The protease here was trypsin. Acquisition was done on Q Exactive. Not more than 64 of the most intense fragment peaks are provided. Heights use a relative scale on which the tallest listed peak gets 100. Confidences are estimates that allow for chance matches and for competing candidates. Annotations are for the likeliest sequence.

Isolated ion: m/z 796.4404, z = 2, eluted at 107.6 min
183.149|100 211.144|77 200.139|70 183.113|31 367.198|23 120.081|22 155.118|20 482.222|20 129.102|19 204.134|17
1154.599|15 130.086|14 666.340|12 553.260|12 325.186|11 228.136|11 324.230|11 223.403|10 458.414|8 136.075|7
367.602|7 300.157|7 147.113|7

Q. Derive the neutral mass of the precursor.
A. The expression (m/z − 1.00728) × 2 evaluates to 1590.866 Da.

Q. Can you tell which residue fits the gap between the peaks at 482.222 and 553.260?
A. A gap of 71.038 fits alanine (A), residue mass 71.037.

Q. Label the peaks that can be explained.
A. y1 147.113; y2 204.134; y3 367.198; y4 482.222; y5 553.260; y6 666.340; y10 1154.599; b2 228.136; b3 325.186; y1-H2O 129.102; y1-NH3 130.086; a2 200.139; LP-CO internal 183.149; LP internal 211.144; LPI internal 324.230; Imm-F 120.081; Imm-Y 136.075

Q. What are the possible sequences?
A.
1. NLPIIFEVLADYGK (0.99)

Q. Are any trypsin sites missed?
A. Missed sites: 0.

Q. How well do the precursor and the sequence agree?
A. The mass error is +0.3 ppm, as the calculated m/z is 796.4401.

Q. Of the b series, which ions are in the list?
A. b2 and b3.